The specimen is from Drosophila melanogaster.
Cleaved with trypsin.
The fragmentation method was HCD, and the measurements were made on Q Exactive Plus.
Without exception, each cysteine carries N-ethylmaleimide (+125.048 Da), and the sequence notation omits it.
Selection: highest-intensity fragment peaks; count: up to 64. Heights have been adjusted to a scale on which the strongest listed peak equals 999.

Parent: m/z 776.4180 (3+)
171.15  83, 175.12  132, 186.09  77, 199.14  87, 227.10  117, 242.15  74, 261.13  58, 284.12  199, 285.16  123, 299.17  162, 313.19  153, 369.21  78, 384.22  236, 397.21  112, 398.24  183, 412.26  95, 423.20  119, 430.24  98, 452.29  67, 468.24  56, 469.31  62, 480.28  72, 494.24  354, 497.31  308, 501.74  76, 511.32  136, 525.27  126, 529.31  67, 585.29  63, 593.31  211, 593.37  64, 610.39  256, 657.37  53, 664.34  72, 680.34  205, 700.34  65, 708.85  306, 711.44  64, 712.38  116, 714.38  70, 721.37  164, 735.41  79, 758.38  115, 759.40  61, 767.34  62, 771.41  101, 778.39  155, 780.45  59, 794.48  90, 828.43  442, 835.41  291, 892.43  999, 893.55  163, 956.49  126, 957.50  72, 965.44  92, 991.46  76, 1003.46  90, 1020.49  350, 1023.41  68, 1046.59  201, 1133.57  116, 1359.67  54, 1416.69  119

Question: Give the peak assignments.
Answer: 175.12 -> y(1) | 423.20 -> y(3) | 494.24 -> y(4) | 593.31 -> y(5) | 664.34 -> y(6) | 721.37 -> y(7) | 778.39 -> y(8) | 835.41 -> y(9) | 892.43 -> y(10) | 1020.49 -> y(11) | 1133.57 -> y(12) | 1359.67 -> y(14) | 680.34 -> y(14)++ | 1416.69 -> y(15) | 708.85 -> y(15)++ | 758.38 -> y(16)++ | 199.14 -> b(2) | 313.19 -> b(3) | 384.22 -> b(4) | 497.31 -> b(5) | 610.39 -> b(6) | 711.44 -> b(7) | 430.24 -> y(4)-CH4SO | 529.31 -> y(5)-CH4SO | 657.37 -> y(7)-CH4SO | 771.41 -> y(9)-CH4SO | 828.43 -> y(10)-CH4SO | 956.49 -> y(11)-CH4SO | 1003.46 -> y(11)-NH3 | 501.74 -> y(11)-H2O++ | 700.34 -> y(15)-NH3++ | 480.28 -> b(5)-NH3 | 593.37 -> b(6)-NH3 | 794.48 -> b(8)-H2O | 893.55 -> b(9)-H2O | 171.15 -> a(2) | 469.31 -> a(5) | 186.09 -> internal NA | 227.10 -> internal PE | 242.15 -> internal LQ | 284.12 -> internal GPE | 285.16 -> internal VNA | 299.17 -> internal NAL | 397.21 -> internal GPEL | 398.24 -> internal VNAL | 412.26 -> internal NALI | 468.24 -> internal PELQ | 525.27 -> internal PELQG

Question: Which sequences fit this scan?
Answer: VVNALITTVGPELQGGGGAVATM(+15.99)R (confidence 0.99)

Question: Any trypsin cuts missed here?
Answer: None.

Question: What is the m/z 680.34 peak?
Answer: The peak at m/z 680.34 is the ion y(14)++, which here means the last 14 residues (PELQGGGGAVATMR), charge 2+.